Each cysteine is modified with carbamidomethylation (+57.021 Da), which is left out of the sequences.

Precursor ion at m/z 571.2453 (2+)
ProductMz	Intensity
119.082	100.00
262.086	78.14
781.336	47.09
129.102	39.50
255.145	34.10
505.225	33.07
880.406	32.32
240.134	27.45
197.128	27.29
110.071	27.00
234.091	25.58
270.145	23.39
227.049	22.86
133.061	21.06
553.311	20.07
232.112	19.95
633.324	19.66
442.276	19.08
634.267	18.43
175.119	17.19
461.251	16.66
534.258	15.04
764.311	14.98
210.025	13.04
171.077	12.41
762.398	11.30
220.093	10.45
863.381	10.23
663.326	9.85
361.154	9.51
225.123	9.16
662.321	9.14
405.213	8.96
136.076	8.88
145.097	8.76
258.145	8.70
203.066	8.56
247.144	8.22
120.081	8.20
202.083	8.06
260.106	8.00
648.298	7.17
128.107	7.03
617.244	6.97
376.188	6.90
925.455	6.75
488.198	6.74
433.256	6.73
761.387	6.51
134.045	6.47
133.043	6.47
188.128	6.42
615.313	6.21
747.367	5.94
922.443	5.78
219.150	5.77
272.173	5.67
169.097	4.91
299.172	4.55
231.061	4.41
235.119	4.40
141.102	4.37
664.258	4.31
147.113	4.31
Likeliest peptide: TCVFEKEND
Est. probability: 99%
Modifications: only the fixed ones | Calculated monoisotopic mass: 1140.4757 Da | Matched intensity: 34% | Bond coverage: 5 of 8 | Measured neutral mass: 1140.476 Da | Termini: one end was not made by the enzyme
Fragment ions: 134.045 (y1+), 505.225 (y4+), 634.267 (y5+), 781.336 (y6+), 880.406 (y7+), 262.086 (b2+), 361.154 (b3+), 231.061 (y2-NH3+), 488.198 (y4-NH3+), 617.244 (y5-NH3+), 764.311 (y6-NH3+), 863.381 (y7-NH3+), 234.091 (a2+), 376.188 (int. VFE), 405.213 (int. FEK), 534.258 (int. FEKE), 120.081 (imm. F), 133.043 (imm. C(cam))

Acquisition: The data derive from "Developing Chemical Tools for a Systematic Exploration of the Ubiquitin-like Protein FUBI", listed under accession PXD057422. The sample under study is from Homo sapiens. Sample conditions: strain: HEK293T; material: cell lysate pulldown; extract: neutravidin affinity pulldown. Peptides were generated by digestion with trypsin. The spectra were recorded on Orbitrap Exploris 480. Peaks come from MaxQuant's processed lists, in which most multiply charged fragments are given as 1+.